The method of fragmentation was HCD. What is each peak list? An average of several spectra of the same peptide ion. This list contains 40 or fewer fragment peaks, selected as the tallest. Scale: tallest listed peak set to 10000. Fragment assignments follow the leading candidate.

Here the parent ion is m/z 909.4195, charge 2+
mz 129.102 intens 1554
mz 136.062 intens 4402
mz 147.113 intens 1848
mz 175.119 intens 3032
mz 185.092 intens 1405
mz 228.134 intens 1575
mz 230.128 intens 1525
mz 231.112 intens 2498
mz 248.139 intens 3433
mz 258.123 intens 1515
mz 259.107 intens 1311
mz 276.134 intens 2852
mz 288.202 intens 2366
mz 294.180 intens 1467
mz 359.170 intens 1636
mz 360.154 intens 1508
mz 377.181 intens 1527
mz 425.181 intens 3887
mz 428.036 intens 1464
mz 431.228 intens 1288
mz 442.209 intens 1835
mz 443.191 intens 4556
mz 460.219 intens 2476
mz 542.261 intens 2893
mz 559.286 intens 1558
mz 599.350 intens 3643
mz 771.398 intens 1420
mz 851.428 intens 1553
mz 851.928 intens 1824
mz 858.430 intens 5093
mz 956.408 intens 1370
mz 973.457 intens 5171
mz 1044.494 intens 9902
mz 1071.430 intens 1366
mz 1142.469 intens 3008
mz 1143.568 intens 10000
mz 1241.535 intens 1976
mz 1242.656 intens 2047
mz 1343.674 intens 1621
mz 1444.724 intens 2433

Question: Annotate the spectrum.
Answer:
- 175.119: y1
- 288.202: y2
- 956.408: y8
- 1071.430: y9
- 1142.469: y10
- 1241.535: y11
- 276.134: b2
- 377.181: b3
- 599.350: y5-H3PO4
- 771.398: y7-H3PO4
- 858.430: y8-H3PO4
- 973.457: y9-H3PO4
- 1044.494: y10-H3PO4
- 1143.568: y11-H3PO4
- 1343.674: y13-H3PO4
- 1444.724: y14-H3PO4
- 258.123: b2-H2O
- 259.107: b2-NH3
- 359.170: b3-H2O
- 360.154: b3-NH3
- 460.219: b4-H2O
- 559.286: b5-H2O
- 248.139: a2

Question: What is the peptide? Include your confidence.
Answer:
#1 QFTTVVADSGDIES[+79.9663]IR (99%)